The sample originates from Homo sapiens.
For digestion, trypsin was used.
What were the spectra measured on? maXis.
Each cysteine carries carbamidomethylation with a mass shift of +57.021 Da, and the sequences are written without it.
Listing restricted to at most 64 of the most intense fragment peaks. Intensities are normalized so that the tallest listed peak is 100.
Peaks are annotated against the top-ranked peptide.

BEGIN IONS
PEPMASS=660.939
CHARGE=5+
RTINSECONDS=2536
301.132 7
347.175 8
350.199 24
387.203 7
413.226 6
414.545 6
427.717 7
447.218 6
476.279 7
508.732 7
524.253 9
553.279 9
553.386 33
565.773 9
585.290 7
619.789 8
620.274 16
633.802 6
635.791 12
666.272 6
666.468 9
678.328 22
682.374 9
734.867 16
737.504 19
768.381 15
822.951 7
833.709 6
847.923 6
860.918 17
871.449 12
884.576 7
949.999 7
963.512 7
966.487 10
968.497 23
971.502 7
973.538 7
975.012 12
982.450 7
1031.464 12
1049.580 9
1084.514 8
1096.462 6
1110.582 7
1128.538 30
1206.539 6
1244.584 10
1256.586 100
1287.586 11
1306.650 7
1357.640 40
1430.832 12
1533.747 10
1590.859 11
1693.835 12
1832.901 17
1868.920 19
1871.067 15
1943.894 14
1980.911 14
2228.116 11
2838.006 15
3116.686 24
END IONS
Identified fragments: y3 (387.203), y6++ (350.199), y9 (968.497), y10 (1128.538), y11 (1256.586), y12++ (678.328), y13++ (734.867), b12 (1533.747), b14 (1832.901), y6-NH3 (682.374), y11-H2O++ (619.789), y11-NH3++ (620.274)
Best match: KYDEELEERLVEWIIVQCGPDVGRPDR
Match probability: 90%
Chemical formula: C144H226N40O47S; Monoisotopic mass: 3299.6245 Da; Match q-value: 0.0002; Protein: Transgelin (TAGLN, Q01995); Location: 21-47; Precursor neutral mass: 3299.659 Da